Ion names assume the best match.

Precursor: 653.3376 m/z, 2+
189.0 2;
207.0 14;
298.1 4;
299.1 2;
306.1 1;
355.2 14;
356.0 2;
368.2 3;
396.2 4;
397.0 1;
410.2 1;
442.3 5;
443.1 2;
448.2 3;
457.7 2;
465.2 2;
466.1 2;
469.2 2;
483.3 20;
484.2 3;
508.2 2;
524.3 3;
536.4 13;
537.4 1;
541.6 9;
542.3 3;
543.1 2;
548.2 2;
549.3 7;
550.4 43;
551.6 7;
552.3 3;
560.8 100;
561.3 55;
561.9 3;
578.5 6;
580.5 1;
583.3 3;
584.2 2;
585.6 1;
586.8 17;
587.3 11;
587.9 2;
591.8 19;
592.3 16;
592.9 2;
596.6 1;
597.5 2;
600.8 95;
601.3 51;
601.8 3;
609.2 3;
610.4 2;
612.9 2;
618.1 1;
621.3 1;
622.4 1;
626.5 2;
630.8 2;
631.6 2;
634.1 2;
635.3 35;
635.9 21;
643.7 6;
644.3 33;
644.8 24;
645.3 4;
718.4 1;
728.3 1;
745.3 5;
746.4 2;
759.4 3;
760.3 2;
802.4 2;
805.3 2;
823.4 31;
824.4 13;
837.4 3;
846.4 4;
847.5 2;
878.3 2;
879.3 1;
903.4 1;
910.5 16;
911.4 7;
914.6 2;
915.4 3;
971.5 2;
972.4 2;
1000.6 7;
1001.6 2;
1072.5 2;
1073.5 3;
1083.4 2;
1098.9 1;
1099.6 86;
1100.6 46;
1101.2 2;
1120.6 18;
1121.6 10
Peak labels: {"207.0": "y2", "368.2": "a4", "396.2": "b4", "465.2": "b5-H2O", "466.1": "b5-NH3", "483.3": "b5", "484.2": "b5 13C", "550.4": "b10²⁺", "560.8": "y10²⁺", "591.8": "b11-H2O²⁺", "600.8": "b11²⁺", "644.3": "parent-H2O²⁺", "805.3": "y7-H2O", "823.4": "y7", "824.4": "y7 13C", "837.4": "b8", "910.5": "y8", "911.4": "y8 13C", "1000.6": "b9", "1001.6": "b9 13C", "1099.6": "b10", "1100.6": "b10 13C", "1120.6": "y10", "1121.6": "y10 13C"}
Call: GQPLSPEKYVTS
Assignment confidence: confident
Modified residues: none | Elemental formula: C58H92N14O20 | Monoisotopic mass: 1304.6612 Da | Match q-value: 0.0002 | Protein match: Immunoglobulin heavy constant mu (IGHM, P01871) | Residues: 369-380 | Neutral mass: 1304.661 Da | Residues whose order the peaks leave open: G1-Q2, P3-L4, P6-K8

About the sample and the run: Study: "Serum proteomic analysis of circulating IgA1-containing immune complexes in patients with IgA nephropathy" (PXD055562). This one is from Homo sapiens. The study asks which serum proteins travel with IgA1 in circulating immune complexes in IgA nephropathy. Serum IgA1 from patients and healthy controls was purified and separated by size exclusion chromatography into three molecular forms: immune complexes, polymeric IgA1 and monomeric IgA1. Each form was proteolytically digested and its proteome profiled by LC-MS. The digesting enzyme was trypsin. Mass spectrometer: LTQ Orbitrap Velos. The fragment scans are low resolution (about ±0.5 m/z).